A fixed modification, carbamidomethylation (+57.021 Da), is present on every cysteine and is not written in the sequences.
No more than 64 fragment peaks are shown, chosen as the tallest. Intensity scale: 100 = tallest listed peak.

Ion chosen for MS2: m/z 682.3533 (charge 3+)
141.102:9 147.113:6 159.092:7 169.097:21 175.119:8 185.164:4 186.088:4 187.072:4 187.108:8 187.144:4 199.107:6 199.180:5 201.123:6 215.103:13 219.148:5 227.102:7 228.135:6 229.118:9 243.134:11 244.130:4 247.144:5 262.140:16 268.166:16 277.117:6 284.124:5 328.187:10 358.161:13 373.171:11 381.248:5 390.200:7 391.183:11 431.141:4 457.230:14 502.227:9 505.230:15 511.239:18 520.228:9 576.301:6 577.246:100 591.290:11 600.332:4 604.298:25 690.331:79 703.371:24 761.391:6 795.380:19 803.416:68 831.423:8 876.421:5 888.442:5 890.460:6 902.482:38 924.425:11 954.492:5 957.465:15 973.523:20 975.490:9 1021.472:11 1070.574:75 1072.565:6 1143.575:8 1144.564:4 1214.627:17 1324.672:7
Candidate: VDLEFVQGSPAVLLGEEDK (confident, 99%)
Theoretical neutral mass: 2044.0365 Da; Share of listed intensity explained: 81%; Bonds covered: 17 of 18; Protein match: Phenylalanine--tRNA ligase alpha subunit (SMACR_09396, A0A8S8ZH54); Protein positions: 502-520; Observed mass: 2044.038 Da
What each peak is: {"141.102": "internal PA-CO", "147.113": "y1+", "169.097": "internal PA", "186.088": "internal QG", "187.072": "internal GE", "187.108": "a2+", "201.123": "internal DL-CO", "215.103": "b2+", "219.148": "internal FV-CO", "228.135": "internal VQ", "229.118": "internal DL", "243.134": "internal LE", "244.130": "y2-H2O+", "247.144": "internal FV", "262.140": "y2+", "268.166": "internal PAV", "277.117": "internal EF", "328.187": "b3+", "358.161": "internal DLE", "373.171": "y3-H2O+", "381.248": "internal PAVL", "391.183": "y3+", "431.141": "internal GEED", "457.230": "b4+", "505.230": "internal DLEF", "520.228": "y4+", "576.301": "a5+", "577.246": "y5+", "604.298": "b5+", "690.331": "y6+", "703.371": "b6+", "803.416": "y7+", "831.423": "b7+", "888.442": "b8+", "902.482": "y8+", "957.465": "b9-H2O+", "973.523": "y9+", "1070.574": "y10+", "1143.575": "b11+", "1214.627": "y12+", "1324.672": "y13-H2O+"}

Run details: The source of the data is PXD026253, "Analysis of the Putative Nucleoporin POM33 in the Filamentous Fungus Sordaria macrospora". The analysed material came from Sordaria macrospora. Mycelium grown 3 d in liquid BMM; anti-TagRFP-T immunoprecipitation on Protein G Dynabeads; SDS-PAGE, lanes cut into 4 pieces, tryptic in-gel digestion, C18 StageTips; nanoLC C18 94 min gradient, Q Exactive HF, top10 HCD DDA; MaxQuant LFQ. Conditions of this sample: material: mycelium; medium: biomalt maize medium (BMM), liquid; time: 3 days growth; extract: anti-TagRFP-T pulldown, in-gel tryptic digest. Proteins were subjected to digestion with trypsin. The data come from Q Exactive HF. Multiply charged fragments may be listed at their singly charged m/z, since the data were charge-deconvoluted.